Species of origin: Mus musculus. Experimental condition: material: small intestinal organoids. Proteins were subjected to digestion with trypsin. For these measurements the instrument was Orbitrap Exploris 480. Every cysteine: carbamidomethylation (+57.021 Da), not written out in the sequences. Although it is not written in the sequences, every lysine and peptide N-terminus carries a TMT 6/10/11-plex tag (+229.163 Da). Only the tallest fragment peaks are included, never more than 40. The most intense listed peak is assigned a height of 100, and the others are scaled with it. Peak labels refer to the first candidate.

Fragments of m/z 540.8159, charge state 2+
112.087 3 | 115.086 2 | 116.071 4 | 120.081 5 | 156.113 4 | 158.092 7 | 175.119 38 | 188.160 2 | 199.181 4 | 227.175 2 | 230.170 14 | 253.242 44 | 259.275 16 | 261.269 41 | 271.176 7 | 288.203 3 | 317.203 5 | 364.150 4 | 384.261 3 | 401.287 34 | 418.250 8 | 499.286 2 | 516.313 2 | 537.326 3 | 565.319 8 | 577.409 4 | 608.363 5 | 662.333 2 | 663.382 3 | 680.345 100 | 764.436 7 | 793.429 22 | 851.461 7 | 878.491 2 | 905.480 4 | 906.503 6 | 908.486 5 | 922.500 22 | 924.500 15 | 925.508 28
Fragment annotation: 175.119 = y1, 288.203 = y2, 401.287 = y3, 516.313 = y4, 663.382 = y5, 764.436 = y6, 317.203 = b1, 418.250 = b2, 565.319 = b3, 680.345 = b4, 793.429 = b5, 158.092 = y1-NH3, 271.176 = y2-NH3, 384.261 = y3-NH3, 499.286 = y4-NH3, 662.333 = b4-H2O, 537.326 = a3, 199.181 = internal-LL-CO, 227.175 = internal-LL, 364.150 = internal-TFD, 112.087 = Imm-R-NH3, 120.081 = Imm-F, 230.170 = whole tag
Likeliest peptide: STFDLLR [0.99]
Mods: only the fixed ones
Precursor error: -0.5 ppm
Intensity explained: 58%
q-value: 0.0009
Protein: Laminin subunit alpha-1 (Lama1, P19137)
Taxon: Mus musculus
Order not fixed by the main ion series: none